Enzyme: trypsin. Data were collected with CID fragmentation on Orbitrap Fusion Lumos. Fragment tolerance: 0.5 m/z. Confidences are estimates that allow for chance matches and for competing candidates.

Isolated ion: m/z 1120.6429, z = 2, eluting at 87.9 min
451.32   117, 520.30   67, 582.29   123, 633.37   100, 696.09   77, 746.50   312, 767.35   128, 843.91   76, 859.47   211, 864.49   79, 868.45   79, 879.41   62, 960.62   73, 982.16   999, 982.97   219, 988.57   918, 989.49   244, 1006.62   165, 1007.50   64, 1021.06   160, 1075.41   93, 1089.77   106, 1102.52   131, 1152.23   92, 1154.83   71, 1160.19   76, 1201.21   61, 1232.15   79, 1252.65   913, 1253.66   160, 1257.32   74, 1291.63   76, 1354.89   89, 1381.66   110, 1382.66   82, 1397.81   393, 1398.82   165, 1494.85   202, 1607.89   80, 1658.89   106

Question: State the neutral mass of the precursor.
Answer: 2239.271 Da. Working: subtract the proton mass 1.00728 from the m/z, then multiply by 2.

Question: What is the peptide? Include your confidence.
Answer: (+304.21)-GASLLLEPSSLTANMK(+304.21)
Probability: 99%

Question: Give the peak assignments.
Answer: y1 at 451.32, y2 at 582.29, y4 at 767.35, y5 at 868.45, y9 at 1252.65, y10 at 1381.66, y11 at 1494.85, y12 at 1607.89, b3 at 520.30, b4 at 633.37, b5 at 746.50, b6 at 859.47, b7 at 988.57, b14 at 1658.89, b9-H2O at 1154.83, b11-H2O at 1354.89, a7 at 960.62, b7 isotope at 989.49, y9 isotope at 1253.66, y10 isotope at 1382.66

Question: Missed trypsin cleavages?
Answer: Missed sites: 0.

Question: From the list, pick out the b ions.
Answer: b3, b4, b5, b6, b7 and b14.

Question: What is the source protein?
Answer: ALK tyrosine kinase receptor (ALK, Q9UM73), residues 1552 to 1567.